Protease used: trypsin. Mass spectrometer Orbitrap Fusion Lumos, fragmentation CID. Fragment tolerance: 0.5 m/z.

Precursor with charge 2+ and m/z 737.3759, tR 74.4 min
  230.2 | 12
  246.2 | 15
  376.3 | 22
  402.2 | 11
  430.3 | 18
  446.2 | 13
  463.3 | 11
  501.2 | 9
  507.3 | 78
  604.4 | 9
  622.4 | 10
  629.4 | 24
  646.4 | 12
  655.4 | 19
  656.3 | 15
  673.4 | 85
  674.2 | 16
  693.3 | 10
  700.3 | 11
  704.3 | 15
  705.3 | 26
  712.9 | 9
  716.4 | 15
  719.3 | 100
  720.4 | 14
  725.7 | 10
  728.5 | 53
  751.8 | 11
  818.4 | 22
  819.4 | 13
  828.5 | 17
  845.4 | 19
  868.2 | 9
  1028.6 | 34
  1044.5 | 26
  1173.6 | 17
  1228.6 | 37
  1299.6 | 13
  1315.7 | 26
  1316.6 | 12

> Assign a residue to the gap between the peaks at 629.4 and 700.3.
A residue mass of 71.0, that of alanine (A), matches the observed gap of 70.9.

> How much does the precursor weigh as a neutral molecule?
1472.737 Da, from (m/z − 1.00728) × 2.

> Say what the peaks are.
246.2 [y2], 446.2 [y4], 646.4 [y6], 845.4 [y8], 1044.5 [y10], 1173.6 [y11], 430.3 [b2], 501.2 [b3], 629.4 [b4], 700.3 [b5], 828.5 [b6], 1028.6 [b8], 1228.6 [b10], 1299.6 [b11], 402.2 [a2], 728.5 [precursor-H2O++]

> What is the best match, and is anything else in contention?
[TMT6plex]-AEAQAQAEAEAR, 99%

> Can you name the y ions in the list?
y2, y4, y6, y8, y10 and y11.

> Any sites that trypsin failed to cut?
Missed sites: 0.

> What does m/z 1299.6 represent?
The signal at m/z 1299.6 corresponds to b11, namely the first 11 residues (AEAQAQAEAEA), charge 1+.